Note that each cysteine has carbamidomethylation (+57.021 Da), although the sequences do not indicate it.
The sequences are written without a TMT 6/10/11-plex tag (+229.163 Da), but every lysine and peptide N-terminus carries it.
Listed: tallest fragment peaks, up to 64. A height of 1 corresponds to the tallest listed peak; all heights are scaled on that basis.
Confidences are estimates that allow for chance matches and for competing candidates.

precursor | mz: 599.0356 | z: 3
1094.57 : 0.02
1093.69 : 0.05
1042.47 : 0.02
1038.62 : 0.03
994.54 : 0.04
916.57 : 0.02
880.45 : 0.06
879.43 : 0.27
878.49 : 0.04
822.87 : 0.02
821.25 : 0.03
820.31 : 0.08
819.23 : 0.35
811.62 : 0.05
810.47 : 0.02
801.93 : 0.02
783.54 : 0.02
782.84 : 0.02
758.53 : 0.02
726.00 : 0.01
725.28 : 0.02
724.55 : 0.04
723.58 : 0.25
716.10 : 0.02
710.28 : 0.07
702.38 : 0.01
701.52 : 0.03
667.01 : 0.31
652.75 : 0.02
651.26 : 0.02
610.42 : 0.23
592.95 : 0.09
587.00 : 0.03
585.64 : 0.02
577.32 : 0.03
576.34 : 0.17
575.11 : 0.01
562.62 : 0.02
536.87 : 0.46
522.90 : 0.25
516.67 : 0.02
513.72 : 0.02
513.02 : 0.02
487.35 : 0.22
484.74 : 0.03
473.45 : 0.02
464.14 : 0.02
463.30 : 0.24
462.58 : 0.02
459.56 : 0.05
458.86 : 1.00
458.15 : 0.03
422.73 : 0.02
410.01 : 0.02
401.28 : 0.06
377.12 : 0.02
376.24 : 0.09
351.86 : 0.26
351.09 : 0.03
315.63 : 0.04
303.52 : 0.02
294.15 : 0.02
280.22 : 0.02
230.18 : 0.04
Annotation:
ion	m/z
y1+	376.24
y2+	463.30
y3+	576.34
y4+	723.58
y6+	879.43
y7+	994.54
y8+	1093.69
b2++	351.86
b3++	401.28
b4+	916.57
b4++	458.86
b5++	487.35
b6++	536.87
b7++	610.42
b8++	667.01
b3-H2O+	783.54
b9-H2O++	701.52
parent-H2O+++	592.95
y1+ isotope	377.12
y2+ isotope	464.14
y3+ isotope	577.32
y4+ isotope	724.55
y6+ isotope	880.45
y8+ isotope	1094.57
ID: KDVDGVFLSK
Match confidence: confident
PTMs: only the fixed ones; Chemical formula: C74[13C]12H142N15[15N]3O22; Calculated mass: 1794.0860 Da; Intensity explained: 71%; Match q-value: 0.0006; From protein: Keratin, type II cytoskeletal 78 (KRT78, Q8N1N4); Species: Homo sapiens; Neutral mass: 1794.085 Da

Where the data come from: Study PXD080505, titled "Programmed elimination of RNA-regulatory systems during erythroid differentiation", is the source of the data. The study covers Homo sapiens and Mus musculus. Sorted reticulocytes lysed in urea, reduced/alkylated, chloroform-methanol precipitated, Trypsin/LysC digested, TMT labeled, pooled, basic pH reversed-phase fractionated (12 fractions), nanoLC on Accucore C18, Orbitrap Lumos/Ascend with FAIMS in SPS-MS3 mode. Sample details: material: sorted blood reticulocytes; method: TMT multiplexed, SPS-MS3 with FAIMS; fraction: BPRP fraction 12. The sample was digested using trypsin. Precursors were fragmented using CID. Fragment masses are of low resolution, good to about 0.5 m/z.